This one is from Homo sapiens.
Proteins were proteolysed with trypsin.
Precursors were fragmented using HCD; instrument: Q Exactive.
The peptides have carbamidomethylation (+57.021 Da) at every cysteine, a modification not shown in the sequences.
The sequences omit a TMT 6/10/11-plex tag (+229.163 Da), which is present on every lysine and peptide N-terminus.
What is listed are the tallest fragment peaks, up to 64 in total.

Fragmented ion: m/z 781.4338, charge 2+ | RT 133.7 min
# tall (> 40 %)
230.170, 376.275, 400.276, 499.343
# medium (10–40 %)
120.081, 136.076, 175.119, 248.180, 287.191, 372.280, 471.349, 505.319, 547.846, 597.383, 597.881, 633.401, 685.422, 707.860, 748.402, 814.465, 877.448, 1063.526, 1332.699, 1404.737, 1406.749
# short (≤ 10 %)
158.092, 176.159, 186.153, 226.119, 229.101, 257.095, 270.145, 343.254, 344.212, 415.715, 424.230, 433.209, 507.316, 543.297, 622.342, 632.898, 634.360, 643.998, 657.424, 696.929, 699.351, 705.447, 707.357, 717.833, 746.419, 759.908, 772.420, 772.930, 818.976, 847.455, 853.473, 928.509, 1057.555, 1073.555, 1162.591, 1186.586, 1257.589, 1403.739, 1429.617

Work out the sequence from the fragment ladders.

The precursor's neutral mass is 1560.853 Da, given m/z 781.4338 and charge 2+.

Beginning at water plus a proton (19.018), read the y ions from the C-terminus:
y1 376.275: +357.257 = K(+229.16)
y2 505.319: +129.044 = E
y3 634.360: +129.041 = E
y4 748.402: +114.042 = N
y5 877.448: +129.046 = E
y6 1063.526: +186.078 = W
y7 1162.591: +99.065 = V
Mass difference, last y ion to MH+: 399.27 = possibly A + V, or G + L/I, after taking off the terminal +229.16

Take a proton (1.007) as the start and read the b series from the N-terminus:
b1 287.191: +286.184 = G with the terminal +229.16
b2 400.276: +113.085 = L/I
b3 499.343: +99.067 = V
b4 685.422: +186.079 = W
b5 814.465: +129.043 = E
b6 928.509: +114.044 = N
b7 1057.555: +129.046 = E
b8 1186.586: +129.031 = E
MH+ - H2O - last b ion: 357.26 = K(+229.16)

matched_peptide = GLVWENEEK; calculated_mass = 1560.855 Da. Caveat: nothing in these steps tells L from I.

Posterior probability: 99%
Peak identities: whole tag = 230.17, b1 = 287.19, a2 = 372.28, y1 = 376.28, b2 = 400.28, a3 = 471.35, b3 = 499.34, y2 = 505.32, y3 = 634.36, a4 = 657.42, b4 = 685.42, y4 = 748.40, b5 = 814.47, y5 = 877.45, b6 = 928.51, b7 = 1057.56, y6 = 1063.53, y7 = 1162.59, b8 = 1186.59